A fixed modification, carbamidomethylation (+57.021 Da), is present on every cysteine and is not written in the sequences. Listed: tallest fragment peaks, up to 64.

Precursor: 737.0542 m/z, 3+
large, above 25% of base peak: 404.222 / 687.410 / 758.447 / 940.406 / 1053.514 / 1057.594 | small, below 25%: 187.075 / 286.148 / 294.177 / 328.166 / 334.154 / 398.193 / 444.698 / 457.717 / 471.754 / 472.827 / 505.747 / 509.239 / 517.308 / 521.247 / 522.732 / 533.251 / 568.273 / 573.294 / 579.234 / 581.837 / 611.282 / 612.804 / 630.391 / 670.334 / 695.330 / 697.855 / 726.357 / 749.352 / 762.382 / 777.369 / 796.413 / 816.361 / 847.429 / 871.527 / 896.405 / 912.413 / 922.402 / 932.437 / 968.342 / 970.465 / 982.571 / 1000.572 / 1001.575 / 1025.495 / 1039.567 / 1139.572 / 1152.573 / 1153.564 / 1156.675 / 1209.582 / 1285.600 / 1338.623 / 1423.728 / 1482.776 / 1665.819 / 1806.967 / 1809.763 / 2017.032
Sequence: FREEAGSYLVGELAGLLTQR
Conf.: 99%
Also possible: none found
Mods: none
Calculated monoisotopic mass: 2208.1539 Da
Matched intensity: 55%
Bond coverage: 9 of 19
Labelled peaks: y6 at 687.410, y7 at 758.447, y10 at 1057.594, b8 at 940.406, y3 at 404.222, y4 at 517.308, b12 at 1338.623, y8 at 871.527, a8 at 912.413, b13++ at 726.357, y5 at 630.391, b11 at 1209.582, y9-H2O at 982.571, y2-NH3 at 286.148, b19-H2O at 2017.032, b8-H2O at 922.402, b10-NH3++ at 568.273, y9 at 1000.572

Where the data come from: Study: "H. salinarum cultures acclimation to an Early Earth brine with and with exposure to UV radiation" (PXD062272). organism=Halobacterium salinarum NRC-1. The study tests whether acclimation of Halobacterium salinarum to Early Earth and Mars analogue brines changes cell envelope composition and affects how well envelope proteins survive UV irradiation in brine. Cell envelope extracts from control and brine-acclimated cultures were incubated in a chaotropic brine (E2), with or without UV exposure, and their proteins were profiled by LC-MS/MS. The sample: strain: NRC-1; material: cell envelope extract; extract: cell envelope proteins, tryptic digest. Digestion: trypsin. Spectra from maXis.